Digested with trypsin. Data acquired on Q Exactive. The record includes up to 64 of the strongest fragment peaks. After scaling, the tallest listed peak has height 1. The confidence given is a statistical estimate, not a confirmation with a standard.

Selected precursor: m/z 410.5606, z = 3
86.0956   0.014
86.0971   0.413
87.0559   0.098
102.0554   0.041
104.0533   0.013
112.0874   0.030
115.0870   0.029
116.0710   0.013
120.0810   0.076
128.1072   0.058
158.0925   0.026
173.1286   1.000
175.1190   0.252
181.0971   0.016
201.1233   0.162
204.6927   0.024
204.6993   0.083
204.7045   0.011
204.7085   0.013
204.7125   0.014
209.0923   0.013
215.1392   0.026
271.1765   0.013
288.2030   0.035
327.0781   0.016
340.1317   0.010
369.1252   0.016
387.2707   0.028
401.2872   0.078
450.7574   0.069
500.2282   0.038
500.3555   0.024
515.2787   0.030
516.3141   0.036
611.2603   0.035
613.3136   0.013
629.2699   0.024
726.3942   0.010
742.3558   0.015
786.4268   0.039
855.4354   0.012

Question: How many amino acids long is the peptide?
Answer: Number of residues: 10.

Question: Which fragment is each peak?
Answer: imm L/I (86.0971), imm E (102.0554), imm M (104.0533), imm R-NH3 (112.0874), y1-NH3 (158.0925), a2 (173.1286), y1 (175.1190), b2 (201.1233), y2-NH3 (271.1765), y2 (288.2030), y3 (401.2872), y7++ (450.7574), internal-PMRD (500.2282), y8++ (515.2787), y4 (516.3141), internal-PMRDL (613.3136), internal-PMRDLI (726.3942), y6-NH3 (786.4268)

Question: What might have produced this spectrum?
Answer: SLEPMRDLIR (prob. 0.99)

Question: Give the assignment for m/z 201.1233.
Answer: m/z 201.1233, ion b2, the first 2 residues (SL), charge 1+.

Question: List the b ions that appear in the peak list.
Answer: b2.